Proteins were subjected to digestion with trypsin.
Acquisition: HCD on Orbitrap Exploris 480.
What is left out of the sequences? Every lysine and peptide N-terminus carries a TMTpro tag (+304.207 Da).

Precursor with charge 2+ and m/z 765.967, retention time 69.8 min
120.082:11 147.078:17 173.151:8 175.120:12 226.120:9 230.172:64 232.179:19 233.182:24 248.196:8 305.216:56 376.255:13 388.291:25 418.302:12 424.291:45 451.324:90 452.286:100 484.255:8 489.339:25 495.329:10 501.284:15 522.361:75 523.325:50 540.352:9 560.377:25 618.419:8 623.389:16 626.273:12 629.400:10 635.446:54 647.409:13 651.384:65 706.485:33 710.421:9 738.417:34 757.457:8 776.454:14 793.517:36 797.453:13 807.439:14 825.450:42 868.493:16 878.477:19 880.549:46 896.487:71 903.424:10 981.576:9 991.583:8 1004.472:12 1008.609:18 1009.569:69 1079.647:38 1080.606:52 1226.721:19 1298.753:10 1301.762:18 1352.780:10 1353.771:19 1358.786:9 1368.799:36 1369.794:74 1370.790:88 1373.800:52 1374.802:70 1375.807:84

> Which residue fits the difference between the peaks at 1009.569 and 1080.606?
Difference 71.037, in line with alanine (A) (residue mass 71.037).

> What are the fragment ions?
{"y1 +K": 451.324, "y2 +A": 522.361, "y3 +L": 635.446, "y4 +A": 706.485, "y5 +S": 793.517, "y6 +S": 880.549, "y7 +Q": 1008.609, "y8 +A": 1079.647, "b1 +F": 452.286, "b2 +A": 523.325, "b3 +Q": 651.384, "b4 +S": 738.417, "b5 +S": 825.450, "b6 +A": 896.487, "b7 +L": 1009.569, "b8 +A": 1080.606, "y3-NH3": 618.419, "y7-NH3": 991.583, "b5-H2O": 807.439, "b6-H2O": 878.477, "a1": 424.291, "a2": 495.329, "a3": 623.389, "a4": 710.421, "a5": 797.453, "a6": 868.493, "a7": 981.576, "precursor-NH3 2+": 757.457, "F immonium": 120.082, "cleaved tag": 305.216}

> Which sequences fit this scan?
FAQSSALAK, confident, 99%

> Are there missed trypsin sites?
No.

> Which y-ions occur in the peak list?
y1, y2, y3, y4, y5, y6, y7 and y8.

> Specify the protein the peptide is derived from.
Zinc finger protein 771 (Znf771, Q8BJ90), residues 212 to 220.

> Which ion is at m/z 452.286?
That's b1 at m/z 452.286, in other words the first residue (F), charge 1+.